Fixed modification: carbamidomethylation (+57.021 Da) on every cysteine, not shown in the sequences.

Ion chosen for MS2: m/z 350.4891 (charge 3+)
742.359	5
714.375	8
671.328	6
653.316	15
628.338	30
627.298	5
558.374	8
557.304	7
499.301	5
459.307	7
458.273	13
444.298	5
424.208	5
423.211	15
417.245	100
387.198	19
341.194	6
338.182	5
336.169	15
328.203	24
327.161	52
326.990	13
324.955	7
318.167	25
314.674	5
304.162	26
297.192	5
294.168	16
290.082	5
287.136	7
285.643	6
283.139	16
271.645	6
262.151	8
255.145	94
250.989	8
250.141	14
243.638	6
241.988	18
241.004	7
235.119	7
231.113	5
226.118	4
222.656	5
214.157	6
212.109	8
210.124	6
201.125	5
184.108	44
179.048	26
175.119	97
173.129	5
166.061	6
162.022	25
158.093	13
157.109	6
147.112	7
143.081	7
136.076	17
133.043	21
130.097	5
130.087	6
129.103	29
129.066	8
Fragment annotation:
* 179.05 = y1 +C
* 294.17 = b2 +RH
* 423.21 = b3 +E
* 212.11 = b3++
* 285.64 = b4++ +F
* 671.33 = b5 +T
* 336.17 = b5++
* 742.36 = b6 +A
* 290.08 = y2-H2O
* 653.32 = b5-H2O
* 327.16 = b5-H2O++
* 133.04 = immonium C(cam)
Candidates:
1. RHEFTAEC [0.99]
Formula: C43H64N14O15S; Monoisotopic mass: 1048.4396 Da; Error: +5.6 ppm; Intensity explained: 19%; Bonds covered: 6 of 7; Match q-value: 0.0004; Protein: Beta-crystallin A4 (CRYBA4, P53673); Position in protein: 26-33; Cleavage: one end was not made by the enzyme; Residues whose order the peaks leave open: R1-H2

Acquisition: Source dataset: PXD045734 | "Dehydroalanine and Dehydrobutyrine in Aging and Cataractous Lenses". The material is from Homo sapiens. Sample conditions: material: lens fiber cells; extract: urea-soluble fraction; lens region: inner nucleus. Protein digestion was performed with trypsin. The mass spectrometer used was Q Exactive, with HCD as the fragmentation method.